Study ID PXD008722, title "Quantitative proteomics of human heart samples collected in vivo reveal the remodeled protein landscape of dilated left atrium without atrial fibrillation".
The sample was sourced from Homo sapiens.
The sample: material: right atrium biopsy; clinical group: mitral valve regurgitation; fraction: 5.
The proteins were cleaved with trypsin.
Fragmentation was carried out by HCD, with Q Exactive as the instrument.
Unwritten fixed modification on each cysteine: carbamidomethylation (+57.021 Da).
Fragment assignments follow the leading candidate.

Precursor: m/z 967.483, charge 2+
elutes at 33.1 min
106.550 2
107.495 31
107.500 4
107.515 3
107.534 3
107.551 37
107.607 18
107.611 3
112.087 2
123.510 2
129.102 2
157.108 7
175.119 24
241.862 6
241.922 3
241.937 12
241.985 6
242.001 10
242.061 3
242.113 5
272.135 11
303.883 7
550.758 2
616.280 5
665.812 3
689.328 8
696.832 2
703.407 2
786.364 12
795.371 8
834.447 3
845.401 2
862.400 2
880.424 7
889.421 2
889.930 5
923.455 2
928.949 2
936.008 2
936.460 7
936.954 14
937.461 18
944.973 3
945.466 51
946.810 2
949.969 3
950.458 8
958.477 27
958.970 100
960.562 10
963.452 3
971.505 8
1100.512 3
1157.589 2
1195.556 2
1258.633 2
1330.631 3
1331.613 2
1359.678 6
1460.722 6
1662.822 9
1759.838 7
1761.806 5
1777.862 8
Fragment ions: 112.09: immonium R-NH3, 157.11: y1-H2O, 175.12: y1, 272.14: b2, 550.76: b9++, 616.28: b10++, 665.81: b11++, 703.41: y7, 786.36: b14-H2O++, 795.37: b14++, 834.45: y8, 880.42: b16++, 889.42: y16++, 958.48: parent-H2O++, 958.97: parent-NH3++, 963.45: b8, 971.51: y9, 1100.51: b9, 1157.59: y10, 1258.63: y11, 1359.68: y12, 1460.72: y13, 1662.82: y15, 1759.84: b16, 1777.86: y16
Proposed peptide: RDTTTTTWHMVSATVAR
Certainty: confident
Formula: C81H132N26O27S | Intensity explained: 46%